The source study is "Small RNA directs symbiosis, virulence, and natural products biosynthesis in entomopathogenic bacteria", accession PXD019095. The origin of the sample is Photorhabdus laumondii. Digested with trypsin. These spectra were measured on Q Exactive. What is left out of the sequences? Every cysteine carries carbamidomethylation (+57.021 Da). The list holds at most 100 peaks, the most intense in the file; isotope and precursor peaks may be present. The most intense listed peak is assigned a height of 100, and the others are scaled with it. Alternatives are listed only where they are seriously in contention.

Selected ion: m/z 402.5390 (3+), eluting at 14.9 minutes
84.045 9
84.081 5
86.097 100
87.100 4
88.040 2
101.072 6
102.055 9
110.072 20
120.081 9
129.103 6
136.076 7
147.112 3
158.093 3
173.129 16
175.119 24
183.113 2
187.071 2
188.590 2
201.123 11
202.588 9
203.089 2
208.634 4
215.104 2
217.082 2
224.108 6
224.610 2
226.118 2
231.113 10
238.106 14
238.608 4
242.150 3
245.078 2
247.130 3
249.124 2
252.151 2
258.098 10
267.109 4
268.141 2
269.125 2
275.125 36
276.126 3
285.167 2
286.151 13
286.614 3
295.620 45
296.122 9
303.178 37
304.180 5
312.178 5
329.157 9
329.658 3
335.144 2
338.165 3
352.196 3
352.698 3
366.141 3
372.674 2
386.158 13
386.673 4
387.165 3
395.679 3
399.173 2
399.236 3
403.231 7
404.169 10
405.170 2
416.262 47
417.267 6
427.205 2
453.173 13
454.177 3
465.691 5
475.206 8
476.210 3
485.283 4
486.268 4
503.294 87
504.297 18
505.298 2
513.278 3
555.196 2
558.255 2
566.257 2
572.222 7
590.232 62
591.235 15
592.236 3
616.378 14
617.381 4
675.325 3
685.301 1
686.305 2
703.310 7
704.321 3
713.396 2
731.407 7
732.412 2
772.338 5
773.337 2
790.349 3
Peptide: HHEADLSLQR [firm, 99%]
Elemental formula: C50H80N18O17
Error: +0.2 ppm
Matched intensity: 85%
Bonds covered: 8 of 9
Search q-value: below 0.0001
Source protein: Phenylalanine--tRNA ligase beta subunit (pheT, A0A6L9JJ28)
Species: Photorhabdus laumondii
Measured neutral mass: 1204.595 Da
Explained peaks:
175.119 y(1)
303.178 y(2)
416.262 y(3)
208.634 y(3)^2
503.294 y(4)
252.151 y(4)^2
616.378 y(5)
731.407 y(6)
275.125 b(2)
404.169 b(3)
202.588 b(3)^2
475.206 b(4)
238.106 b(4)^2
590.232 b(5)
295.620 b(5)^2
703.310 b(6)
790.349 b(7)
395.679 b(7)^2
158.093 y(1)-NH3
285.167 y(2)-H2O
286.151 y(2)-NH3
399.236 y(3)-NH3
485.283 y(4)-H2O
486.268 y(4)-NH3
713.396 y(6)-H2O
386.158 b(3)-H2O
572.222 b(5)-H2O
286.614 b(5)-H2O^2
685.301 b(6)-H2O
772.338 b(7)-H2O
386.673 b(7)-H2O^2
247.130 a(2)
675.325 a(6)
173.129 int. LS-CO
183.113 int. LS-H2O
187.071 int. AD
201.123 int. LS
242.150 int. LQ
267.109 int. HE
453.173 int. HEAD
84.045 E-H2O immonium
86.097 L/I immonium
88.040 D immonium
101.072 Q immonium
102.055 E immonium
110.072 H immonium
87.100 L/I immonium+i
203.089 b(3)^2+i
238.608 b(4)^2+i
276.126 b(2)+i
296.122 b(5)^2+i
304.180 y(2)+i
387.165 b(3)-H2O+i
405.170 b(3)+i
417.267 y(3)+i
454.177 int. HEAD+i
476.210 b(4)+i
504.297 y(4)+i
505.298 y(4)+2i
591.235 b(5)+i
592.236 b(5)+2i
617.381 y(5)+i
704.321 b(6)+i
732.412 y(6)+i
773.337 b(7)-H2O+i